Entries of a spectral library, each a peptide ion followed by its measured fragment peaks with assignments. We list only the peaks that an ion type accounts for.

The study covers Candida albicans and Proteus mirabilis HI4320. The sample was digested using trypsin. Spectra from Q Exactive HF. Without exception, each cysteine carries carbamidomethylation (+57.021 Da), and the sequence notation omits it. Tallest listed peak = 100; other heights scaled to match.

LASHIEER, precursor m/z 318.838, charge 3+
131.082 6 AS-CO internal
157.109 2 y1-H2O
157.134 7 a2
158.093 20 y1-NH3
159.077 4 AS internal
175.119 51 y1
197.104 12 SH-CO internal
207.088 10 SH-H2O internal
215.138 3 IE-CO internal
223.156 24 HI-CO internal
225.099 35 SH internal
243.134 5 IE internal
251.151 13 HI internal
278.126 9 ASH-H2O internal
286.151 3 y2-H2O
287.135 9 y2-NH3
296.137 16 ASH internal
304.162 56 y2
338.183 4 SHI internal
342.177 12 y5 2+
385.692 4 y6 2+
415.196 8 y3-H2O
416.180 4 y3-NH3
433.205 48 y3
529.265 4 y4-NH3
546.289 100 y4
683.347 12 y5
How sure: 99%